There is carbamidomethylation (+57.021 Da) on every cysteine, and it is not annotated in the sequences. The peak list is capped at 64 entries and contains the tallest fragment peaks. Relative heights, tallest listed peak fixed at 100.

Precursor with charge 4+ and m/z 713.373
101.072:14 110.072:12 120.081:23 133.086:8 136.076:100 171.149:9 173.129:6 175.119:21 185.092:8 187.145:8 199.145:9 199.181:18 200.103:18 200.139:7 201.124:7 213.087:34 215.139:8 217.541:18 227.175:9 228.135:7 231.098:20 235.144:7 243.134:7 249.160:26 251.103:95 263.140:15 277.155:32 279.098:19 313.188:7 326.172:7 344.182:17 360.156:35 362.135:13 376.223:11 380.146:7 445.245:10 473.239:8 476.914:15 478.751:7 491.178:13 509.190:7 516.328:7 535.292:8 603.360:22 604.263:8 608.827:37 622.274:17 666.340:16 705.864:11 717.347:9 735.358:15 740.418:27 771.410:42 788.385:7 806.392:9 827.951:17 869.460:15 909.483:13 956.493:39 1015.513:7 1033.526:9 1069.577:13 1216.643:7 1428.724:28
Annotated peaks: immonium Q 101.072, immonium H 110.072, immonium F 120.081, immonium Y 136.076, internal-LS-CO 173.129, y1 175.119, internal-PD-CO 185.092, internal-LL-CO 199.181, internal-AQ 200.103, internal-QV-CO 200.139, internal-LS 201.124, internal-PD 213.087, internal-EL-CO 215.139, internal-LL 227.175, internal-QV 228.135, internal-TE 231.098, internal-VY-CO 235.144, internal-EL 243.134, internal-YL-CO 249.160, a2 251.103, internal-VY 263.140, internal-YL 277.155, b2 279.098, internal-LAQ 313.188, internal-LPD 326.172, internal-TEL 344.182, internal-PDF 360.156, b3-H2O 362.135, internal-VYL 376.223, b3 380.146, internal-LPDF 473.239, y11+++ 476.914, y7++ 478.751, b4-H2O 491.178, b4 509.190, y3 516.328, y8++ 535.292, y4 603.360, b5-H2O 604.263, y9++ 608.827, b5 622.274, y10++ 666.340, y11-H2O++ 705.864, b6-H2O 717.347, b6 735.358, y5 740.418, y12++ 771.410, b7-H2O 788.385, b7 806.392, y13++ 827.951, y6 869.460, y14++ 909.483, y7 956.493, b9-H2O 1015.513, b9 1033.526, y8 1069.577, y9 1216.643, y11 1428.724
Potential peptides:
1. DYTELLAQVYLLPDFLSEHSK[GG]VR (99%)
Mods: a diglycine remnant of ubiquitin on K21
Molecular formula: C130H200N32O40
Intensity explained: 94%

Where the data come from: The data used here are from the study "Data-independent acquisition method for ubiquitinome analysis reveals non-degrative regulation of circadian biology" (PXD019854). The sample originates from Homo sapiens. Experimental condition: strain: U2OS; material: cells; treatment: MG132 (proteasome inhibitor); dose: 10 µM; time: 4 h; medium: DMEM with 10% fetal bovine serum; extract: diGly (K-ε-GG) antibody enrichment; fraction: pool P2. The proteins were cleaved with trypsin. Fragment spectra were generated by HCD and measured on Q Exactive.